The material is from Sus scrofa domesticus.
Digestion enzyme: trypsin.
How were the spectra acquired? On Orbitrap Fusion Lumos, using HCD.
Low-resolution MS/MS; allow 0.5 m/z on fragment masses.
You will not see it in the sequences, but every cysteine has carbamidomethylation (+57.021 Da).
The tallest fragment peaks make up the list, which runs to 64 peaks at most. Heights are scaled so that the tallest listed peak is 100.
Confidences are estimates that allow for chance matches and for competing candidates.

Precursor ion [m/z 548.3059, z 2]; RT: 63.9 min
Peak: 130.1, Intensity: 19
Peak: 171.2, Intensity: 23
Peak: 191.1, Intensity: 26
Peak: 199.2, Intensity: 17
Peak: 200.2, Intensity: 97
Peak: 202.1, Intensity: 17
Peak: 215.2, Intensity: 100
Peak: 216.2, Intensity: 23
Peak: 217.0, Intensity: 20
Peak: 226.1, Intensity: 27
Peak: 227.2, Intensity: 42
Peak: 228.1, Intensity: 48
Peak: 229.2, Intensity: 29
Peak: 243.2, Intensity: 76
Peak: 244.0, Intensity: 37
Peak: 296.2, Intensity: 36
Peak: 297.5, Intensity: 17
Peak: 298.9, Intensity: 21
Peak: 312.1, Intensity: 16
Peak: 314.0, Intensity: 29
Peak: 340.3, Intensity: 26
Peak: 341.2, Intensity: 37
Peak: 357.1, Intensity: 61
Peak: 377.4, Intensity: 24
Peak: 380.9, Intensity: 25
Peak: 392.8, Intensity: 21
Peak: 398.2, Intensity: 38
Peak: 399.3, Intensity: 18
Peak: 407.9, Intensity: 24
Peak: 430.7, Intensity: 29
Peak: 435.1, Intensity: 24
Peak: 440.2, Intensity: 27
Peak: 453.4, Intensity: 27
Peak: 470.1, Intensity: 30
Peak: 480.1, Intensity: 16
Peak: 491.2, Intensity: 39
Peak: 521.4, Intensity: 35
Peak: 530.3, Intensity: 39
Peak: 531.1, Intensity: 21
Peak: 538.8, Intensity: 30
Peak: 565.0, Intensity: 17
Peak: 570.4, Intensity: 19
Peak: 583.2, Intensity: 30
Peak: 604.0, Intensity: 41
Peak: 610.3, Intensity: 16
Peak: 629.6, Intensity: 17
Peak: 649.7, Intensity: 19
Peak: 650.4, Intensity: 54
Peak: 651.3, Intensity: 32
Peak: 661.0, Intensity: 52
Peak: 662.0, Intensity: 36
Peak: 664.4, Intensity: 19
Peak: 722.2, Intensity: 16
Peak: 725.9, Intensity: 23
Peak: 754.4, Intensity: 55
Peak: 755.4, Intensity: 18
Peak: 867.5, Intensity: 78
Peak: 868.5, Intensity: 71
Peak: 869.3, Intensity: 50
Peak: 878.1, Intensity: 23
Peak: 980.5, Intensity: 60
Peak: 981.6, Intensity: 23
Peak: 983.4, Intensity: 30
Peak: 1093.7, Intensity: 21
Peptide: DLQAILQER(+10)
Conf.: tentative
Also possible: LNLSHNQLR via the M+1 peak (speculative)
Labelled peaks for the first candidate: y2 at 314.0, b3-NH3 at 340.3, b3 at 357.1, y8++ at 491.2, y7 at 867.5, y8 at 980.5, y8 13C at 981.6